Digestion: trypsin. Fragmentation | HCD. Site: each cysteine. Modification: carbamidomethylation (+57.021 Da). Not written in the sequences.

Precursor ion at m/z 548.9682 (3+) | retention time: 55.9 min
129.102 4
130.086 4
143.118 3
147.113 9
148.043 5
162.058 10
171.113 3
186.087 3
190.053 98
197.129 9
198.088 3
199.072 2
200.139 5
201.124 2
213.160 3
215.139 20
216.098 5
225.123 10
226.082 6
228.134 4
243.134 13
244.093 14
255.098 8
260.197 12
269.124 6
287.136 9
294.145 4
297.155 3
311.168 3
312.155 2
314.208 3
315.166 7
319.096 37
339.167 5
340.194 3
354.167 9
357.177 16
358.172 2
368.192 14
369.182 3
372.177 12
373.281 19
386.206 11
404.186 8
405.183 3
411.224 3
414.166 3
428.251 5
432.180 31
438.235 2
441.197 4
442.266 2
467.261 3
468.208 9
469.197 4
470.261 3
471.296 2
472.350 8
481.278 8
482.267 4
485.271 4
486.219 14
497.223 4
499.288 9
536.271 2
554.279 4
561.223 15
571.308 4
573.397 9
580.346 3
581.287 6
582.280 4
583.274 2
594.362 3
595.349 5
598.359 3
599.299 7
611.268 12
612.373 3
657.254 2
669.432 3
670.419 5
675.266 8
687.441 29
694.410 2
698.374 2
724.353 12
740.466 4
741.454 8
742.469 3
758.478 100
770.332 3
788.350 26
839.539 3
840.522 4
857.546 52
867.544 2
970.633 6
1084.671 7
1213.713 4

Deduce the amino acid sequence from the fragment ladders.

The 3+ precursor ion, m/z 548.9682, has neutral mass 1643.883 Da.

y ions, from the C-terminus, starting at water plus a proton (19.018):
y1 147.113: +128.095 = K
y2 260.197: +113.084 = L/I
y3 373.281: +113.084 = L/I
y4 472.350: +99.069 = V
y5 573.397: +101.047 = T
y6 687.441: +114.044 = N
y7 758.478: +71.037 = A
y8 857.546: +99.068 = V
y9 970.633: +113.087 = L/I
y10 1084.671: +114.038 = N
y11 1213.713: +129.042 = E
End of the y ladder to MH+: 431.18 = an open gap

We read the b series from the N-terminus, starting from a proton (1.007):
b1 190.053: +189.046 = M(+15.99) with the terminal +42.01
b2 319.096: +129.043 = E
b3 432.180: +113.084 = L/I
b4 561.223: +129.043 = E
b5 675.266: +114.043 = N
b6 788.350: +113.084 = L/I

The peptide matched here is [Acetyl]-M[Oxidation]ELENIVANTVLLK; its mass is calculated as 1643.880 Da. The ladders do not distinguish L from I.

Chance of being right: 0.99
Assigned peaks:
- 147.11: y1 +K
- 260.20: y2 +L
- 373.28: y3 +L
- 472.35: y4 +V
- 573.40: y5 +T
- 687.44: y6 +N
- 758.48: y7 +A
- 857.55: y8 +V
- 970.63: y9 +I
- 1084.67: y10 +N
- 1213.71: y11 +E
- 190.05: b1 +[Acetyl]-M[Oxidation]
- 319.10: b2 +E
- 432.18: b3 +L
- 561.22: b4 +E
- 675.27: b5 +N
- 788.35: b6 +I
- 129.10: y1-H2O
- 130.09: y1-NH3
- 669.43: y6-H2O
- 670.42: y6-NH3
- 740.47: y7-H2O
- 741.45: y7-NH3
- 839.54: y8-H2O
- 840.52: y8-NH3
- 598.36: y11-H2O^2
- 255.10: b2-CH4SO
- 414.17: b3-H2O
- 497.22: b4-CH4SO
- 611.27: b5-CH4SO
- 657.25: b5-H2O
- 724.35: b6-CH4SO
- 162.06: a1
- 404.19: a3
- 143.12: internal VA-CO
- 171.11: internal VA
- 186.09: internal AN
- 198.09: internal NT-H2O
- 200.14: internal NI-CO
- 201.12: internal TV
- 213.16: internal IV
- 215.14: internal EL-CO
- 216.10: internal NT
- 225.12: internal EL-H2O
- 226.08: internal EN-H2O
- 228.13: internal NI
- 243.13: internal EL
- 244.09: internal EN
- 269.12: internal ANT-H2O
- 287.14: internal ANT
- 297.16: internal NTV-H2O
- 314.21: internal TVL
- 315.17: internal NTV
- 339.17: internal LEN-H2O
- 354.17: internal ELE-H2O
- 357.18: internal LEN
- 372.18: internal ELE
- 386.21: internal VANT
- 428.25: internal NTVL
- 470.26: internal LENI
- 486.22: internal ELEN